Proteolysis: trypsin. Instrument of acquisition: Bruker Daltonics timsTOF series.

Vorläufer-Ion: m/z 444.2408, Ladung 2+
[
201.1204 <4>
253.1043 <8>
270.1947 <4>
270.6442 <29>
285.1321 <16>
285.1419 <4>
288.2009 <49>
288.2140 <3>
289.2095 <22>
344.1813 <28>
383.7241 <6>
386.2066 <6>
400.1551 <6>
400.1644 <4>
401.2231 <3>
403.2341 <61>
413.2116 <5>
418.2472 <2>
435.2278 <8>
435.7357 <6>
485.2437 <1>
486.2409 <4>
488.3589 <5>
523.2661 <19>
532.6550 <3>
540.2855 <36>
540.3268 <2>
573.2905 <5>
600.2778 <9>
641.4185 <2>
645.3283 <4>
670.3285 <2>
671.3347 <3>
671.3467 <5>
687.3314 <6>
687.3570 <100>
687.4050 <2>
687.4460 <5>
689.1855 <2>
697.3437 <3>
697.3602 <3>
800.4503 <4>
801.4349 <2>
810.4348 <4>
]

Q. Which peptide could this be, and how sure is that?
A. SLFHDIR
Chance of being right: 98%

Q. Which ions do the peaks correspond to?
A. b2 at 201.12 | y4(2+) at 270.64 | int(FH) at 285.13 | y2 at 288.20 | y5(2+) at 344.18 | y3-NH3 at 386.21 | y3 at 403.23 | precursor-H2O(2+) at 435.23 | precursor-NH3(2+) at 435.74 | b4 at 485.24 | y4-NH3 at 523.27 | y4 at 540.29 | b5 at 600.28 | y5-NH3 at 670.33 | y5 at 687.36 | y6 at 800.45